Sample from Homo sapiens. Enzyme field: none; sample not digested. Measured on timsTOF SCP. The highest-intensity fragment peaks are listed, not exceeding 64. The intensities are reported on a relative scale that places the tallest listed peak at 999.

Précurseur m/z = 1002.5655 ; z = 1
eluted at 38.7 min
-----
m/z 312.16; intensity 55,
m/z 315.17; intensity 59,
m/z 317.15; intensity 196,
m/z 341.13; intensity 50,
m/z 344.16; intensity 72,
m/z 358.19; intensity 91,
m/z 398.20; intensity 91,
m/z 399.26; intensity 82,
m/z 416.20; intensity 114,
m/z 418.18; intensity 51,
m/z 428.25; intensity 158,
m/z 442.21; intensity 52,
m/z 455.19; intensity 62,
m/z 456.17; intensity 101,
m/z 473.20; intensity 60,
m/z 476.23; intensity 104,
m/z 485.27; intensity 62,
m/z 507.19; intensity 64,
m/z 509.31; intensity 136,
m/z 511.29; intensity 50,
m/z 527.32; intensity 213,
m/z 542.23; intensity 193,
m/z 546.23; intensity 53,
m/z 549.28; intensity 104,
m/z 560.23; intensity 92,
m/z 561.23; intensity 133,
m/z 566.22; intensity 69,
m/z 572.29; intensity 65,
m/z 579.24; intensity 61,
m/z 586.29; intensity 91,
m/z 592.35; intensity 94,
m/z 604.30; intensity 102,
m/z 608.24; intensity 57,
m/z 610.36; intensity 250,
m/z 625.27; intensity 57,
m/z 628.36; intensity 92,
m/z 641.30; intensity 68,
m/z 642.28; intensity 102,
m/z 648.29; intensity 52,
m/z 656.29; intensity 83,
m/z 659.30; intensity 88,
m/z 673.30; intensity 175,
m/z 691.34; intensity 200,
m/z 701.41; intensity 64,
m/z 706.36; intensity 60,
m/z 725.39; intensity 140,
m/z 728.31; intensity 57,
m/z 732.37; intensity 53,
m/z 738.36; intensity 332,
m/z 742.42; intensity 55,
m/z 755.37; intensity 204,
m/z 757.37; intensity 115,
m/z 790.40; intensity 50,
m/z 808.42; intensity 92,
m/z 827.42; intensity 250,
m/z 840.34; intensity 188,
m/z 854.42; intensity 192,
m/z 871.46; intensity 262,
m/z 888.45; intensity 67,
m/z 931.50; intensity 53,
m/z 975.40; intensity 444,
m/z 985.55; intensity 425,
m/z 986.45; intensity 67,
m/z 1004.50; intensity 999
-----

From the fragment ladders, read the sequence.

A neutral mass of 1001.558 Da follows from the precursor at m/z 1002.5655 with charge 1+.

In the y series, reading runs from the C-terminus and begins at water plus a proton (19.018):
y? 476.23: +457.21 = unidentified residues
y? 604.30: +128.07 = Q
y? 691.34: +87.04 = S
y? 790.40: +99.06 = V
Step from the last y ion to MH+: 212.17 = a gap that fits L/I + V (order open)

b-ion ladder, read starting at the N-terminus, from a single proton (1.007):
b? 399.26: +398.25 = unidentified residues
b? 527.32: +128.06 = Q
b? 628.36: +101.04 = T
b? 742.42: +114.06 = N
b? 871.46: +129.04 = E
Whole peptide (MH+, less water) minus the last b ion: 113.09 = L/I

These singly charged ions give only part of the sequence: (212.17 Da)VSQTNEL. L is written for L/I.

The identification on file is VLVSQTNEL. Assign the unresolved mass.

Gap 212.17 -> VL (212.152)
Its calculated mass is 1001.539 Da, and the precursor gives 1001.558.

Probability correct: 0.99
Explained peaks: parent-NH3 at 985.55 | b8 at 871.46 | b6-H2O at 610.36 | b5 at 527.32 | y6 at 691.34 | internal-SQT at 317.15 | b8-NH3 at 854.42 | y6-H2O at 673.30 | internal-LVSQ at 428.25 | b7-NH3 at 725.39 | b5-H2O at 509.31 | y4 at 476.23 | y5 at 604.30 | b6 at 628.36 | y5-H2O at 586.29 | b4 at 399.26 | internal-QTN at 344.16 | internal-QTNE at 473.20 | internal-VSQ at 315.17 | b7 at 742.42 | y7 at 790.40